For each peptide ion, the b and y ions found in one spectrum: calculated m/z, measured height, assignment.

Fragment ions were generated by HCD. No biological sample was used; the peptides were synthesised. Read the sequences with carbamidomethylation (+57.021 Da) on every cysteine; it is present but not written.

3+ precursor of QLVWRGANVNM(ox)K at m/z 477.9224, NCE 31
> 147.113[240] (y_1)
> 242.150[87] (b_2)
> 294.148[132] (y_2)
> 341.218[21] (b_3)
> 408.191[176] (y_3)
> 453.235[221] (y_8^2)
> 507.260[72] (y_4)
> 546.274[1000] (y_9^2)
> 595.809[704] (y_10^2)
> 621.302[109] (y_5)
> 643.327[48] (b_11^2)
> 652.351[136] (y_11^2)
> 749.361[46] (y_7)

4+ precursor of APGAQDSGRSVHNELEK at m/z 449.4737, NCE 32
> 147.113[691] (y_1)
> 169.097[392] (b_2)
> 226.119[223] (b_3)
> 276.155[134] (y_2)
> 297.156[190] (b_4)
> 385.196[168] (y_6^2)
> 388.523[170] (b_12^3)
> 389.239[195] (y_3)
> 419.218[699] (y_11^3)
> 425.214[99] (b_5)
> 426.538[270] (b_13^3)
> 464.218[167] (b_10^2)
> 469.552[632] (b_14^3)
> 507.246[260] (b_15^3)
> 513.752[361] (b_11^2)
> 523.925[303] (y_14^3)
> 540.241[268] (b_6)
> 542.933[822] (y_15^3)
> 550.261[316] (b_16^3)
> 575.283[96] (y_16^3)
> 582.281[259] (b_12^2)
> 584.807[154] (y_10^2)
> 628.323[479] (y_11^2)
> 632.325[523] (y_5)
> 685.837[1000] (y_12^2)
> 703.824[92] (b_14^2)
> 749.866[668] (y_13^2)
> 769.384[91] (y_6)
> 785.384[234] (y_14^2)
> 813.895[334] (y_15^2)

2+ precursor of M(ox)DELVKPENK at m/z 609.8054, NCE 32
> 147.113[211] (y_1)
> 261.156[389] (y_2)
> 263.070[555] (b_2)
> 390.198[36] (y_3)
> 392.112[623] (b_3)
> 414.253[14] (y_7^2)
> 478.774[104] (y_8^2)
> 487.251[1000] (y_4)
> 505.196[363] (b_4)
> 536.288[53] (y_9^2)
> 604.265[116] (b_5)
> 615.346[532] (y_5)
> 714.414[354] (y_6)
> 827.499[258] (y_7)
> 956.541[136] (y_8)
> 958.455[51] (b_8)
> 1071.568[70] (y_9)

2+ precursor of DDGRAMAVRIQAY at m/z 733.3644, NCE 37
> 182.081[462] (y_1)
> 231.061[98] (b_2)
> 253.118[79] (y_2)
> 288.083[50] (b_3)
> 444.184[44] (b_4)
> 486.738[71] (b_9^2)
> 589.827[39] (y_10^2)
> 607.309[60] (b_11^2)
> 618.338[1000] (y_11^2)
> 646.261[43] (b_6)
> 650.362[60] (y_5)
> 675.851[319] (y_12^2)
> 717.298[78] (b_7)
> 820.468[136] (y_7)
> 951.508[189] (y_8)
> 1022.545[257] (y_9)

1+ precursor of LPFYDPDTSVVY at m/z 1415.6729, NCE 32
> 211.144[177] (b_2)
> 281.150[33] (y_2)
> 358.213[195] (b_3)
> 521.276[122] (b_4)
> 636.303[1000] (b_5)
> 780.377[248] (y_7)
> 848.383[204] (b_7)
> 895.404[24] (y_8)
> 949.430[90] (b_8)
> 1036.462[136] (b_9)
> 1135.531[152] (b_10)
> 1234.599[90] (b_11)
> 1302.589[27] (y_11)

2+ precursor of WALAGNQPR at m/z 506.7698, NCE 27
> 175.119[22] (y_1)
> 258.124[702] (b_2)
> 272.172[80] (y_2)
> 321.670[4] (y_6^2)
> 371.208[195] (b_3)
> 378.212[93] (y_7^2)
> 400.230[27] (y_3)
> 413.730[8] (y_8^2)
> 442.245[48] (b_4)
> 499.266[6] (b_5)
> 514.273[45] (y_4)
> 571.295[538] (y_5)
> 613.309[6] (b_6)
> 642.332[791] (y_6)
> 741.368[7] (b_7)
> 755.416[1000] (y_7)
> 826.453[372] (y_8)